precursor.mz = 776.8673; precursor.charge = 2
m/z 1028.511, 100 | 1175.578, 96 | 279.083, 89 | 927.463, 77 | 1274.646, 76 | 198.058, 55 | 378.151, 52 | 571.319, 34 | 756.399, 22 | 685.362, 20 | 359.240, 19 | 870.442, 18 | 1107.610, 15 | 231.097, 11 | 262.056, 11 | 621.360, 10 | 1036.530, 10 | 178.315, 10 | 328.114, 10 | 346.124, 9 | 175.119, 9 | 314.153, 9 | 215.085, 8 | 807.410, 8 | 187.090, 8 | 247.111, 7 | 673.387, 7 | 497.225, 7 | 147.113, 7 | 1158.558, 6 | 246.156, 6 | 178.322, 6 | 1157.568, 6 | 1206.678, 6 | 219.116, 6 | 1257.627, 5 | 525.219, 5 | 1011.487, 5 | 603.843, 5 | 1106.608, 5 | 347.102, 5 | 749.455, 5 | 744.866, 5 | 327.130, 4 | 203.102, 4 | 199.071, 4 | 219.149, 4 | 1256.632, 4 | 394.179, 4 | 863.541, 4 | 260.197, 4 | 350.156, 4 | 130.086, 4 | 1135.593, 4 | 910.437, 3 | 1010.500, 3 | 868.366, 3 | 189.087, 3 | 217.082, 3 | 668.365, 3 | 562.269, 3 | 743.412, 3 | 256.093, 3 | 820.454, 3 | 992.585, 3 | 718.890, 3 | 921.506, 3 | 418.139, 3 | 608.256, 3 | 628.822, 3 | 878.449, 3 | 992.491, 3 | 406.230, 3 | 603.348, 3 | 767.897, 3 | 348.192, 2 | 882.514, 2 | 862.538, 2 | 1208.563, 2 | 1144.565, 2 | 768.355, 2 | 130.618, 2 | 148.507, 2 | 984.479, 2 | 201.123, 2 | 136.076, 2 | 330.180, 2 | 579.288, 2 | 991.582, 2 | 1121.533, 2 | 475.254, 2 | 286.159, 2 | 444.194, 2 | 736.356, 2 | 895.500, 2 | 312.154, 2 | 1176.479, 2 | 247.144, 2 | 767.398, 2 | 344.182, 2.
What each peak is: 175.119: y1 | 215.085: b2-64 | 219.116: int. M[Oxidation]V-28 | 219.149: int. VF-28 | 246.156: y2 | 247.111: int. M[Oxidation]V | 247.144: int. VF | 279.083: b2 | 314.153: b3-64 | 327.130: int. NPD | 330.180: int. VFT-18 | 348.192: int. VFT | 350.156: a3 | 359.240: y3 | 378.151: b3 | 394.179: int. M[Oxidation]VF | 497.225: a4 | 525.219: b4 | 562.269: b5-64 | 571.319: y5 | 579.288: y11-18(2+) | 608.256: b5-18 | 628.822: y12-18(2+) | 685.362: y6 | 744.866: precursor-64(2+) | 756.399: y7 | 768.355: precursor-17(2+) | 868.366: b8 | 870.442: y8 | 910.437: y9-17 | 927.463: y9 | 1010.500: y10-18 | 1011.487: y10-17 | 1028.511: y10 | 1157.568: y11-18 | 1158.558: y11-17 | 1175.578: y11 | 1176.479: b11-18 | 1256.632: y12-18 | 1257.627: y12-17 | 1274.646: y12
Sequence: MM[Oxidation]VFTGNANPDLAR, likely; or M[Oxidation]MVFTGNANPDLAR, unlikely
Localization is not certain.
Measured neutral mass: 1551.720 Da

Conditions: Sample details: organism: Homo sapiens; method: Orbitrap Fusion Lumos, trypsin digest, EThcD. Digestion enzyme: trypsin. Peptides were fragmented with HCD.